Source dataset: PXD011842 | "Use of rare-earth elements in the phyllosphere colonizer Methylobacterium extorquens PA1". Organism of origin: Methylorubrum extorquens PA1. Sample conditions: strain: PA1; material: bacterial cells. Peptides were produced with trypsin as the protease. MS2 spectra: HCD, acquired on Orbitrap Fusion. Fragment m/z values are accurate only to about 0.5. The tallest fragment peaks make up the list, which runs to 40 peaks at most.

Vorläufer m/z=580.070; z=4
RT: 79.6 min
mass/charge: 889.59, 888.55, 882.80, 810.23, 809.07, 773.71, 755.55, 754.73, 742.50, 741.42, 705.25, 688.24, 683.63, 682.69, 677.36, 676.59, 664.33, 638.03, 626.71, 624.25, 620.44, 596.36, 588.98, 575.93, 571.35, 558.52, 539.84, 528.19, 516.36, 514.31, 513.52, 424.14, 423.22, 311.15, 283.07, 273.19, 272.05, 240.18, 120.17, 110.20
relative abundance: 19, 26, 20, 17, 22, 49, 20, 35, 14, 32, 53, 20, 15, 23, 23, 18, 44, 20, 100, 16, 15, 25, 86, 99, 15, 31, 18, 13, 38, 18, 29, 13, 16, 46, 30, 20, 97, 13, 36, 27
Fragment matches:
| m/z | ion |
|---|---|
| 272.05 | y2 |
| 741.42 | y6 |
| 888.55 | y7 |
| 513.52 | y8²⁺ |
| 676.59 | y11²⁺ |
| 705.25 | y12²⁺ |
| 773.71 | y13²⁺ |
| 516.36 | y13³⁺ |
| 809.07 | y14²⁺ |
| 539.84 | y14³⁺ |
| 882.80 | y15²⁺ |
| 626.71 | y16³⁺ |
| 664.33 | y17³⁺ |
| 240.18 | b3-NH3 |
| 311.15 | b4-NH3 |
| 423.22 | b5-H2O |
| 638.03 | b13-H2O²⁺ |
| 575.93 | parent-H2O⁴⁺ |
| 110.20 | immonium H |
| 120.17 | immonium F |
| 742.50 | y6 13C |
What it could be:
1. QGAALLFAHGLNVHFNLIEPR 99%
Modifications: none
Molecular formula: C107H165N31O27
Share of listed intensity explained: 64%
Cleavages seen: 11 of 20
Protein: Ketol-acid reductoisomerase (NADP(+)) (ilvC, A9VZF3)
Location: 100-120
Protein's organism: Methylorubrum extorquens
Residues whose order the peaks leave open: Q1-A4, L11-V13, N16-E19, P20-R21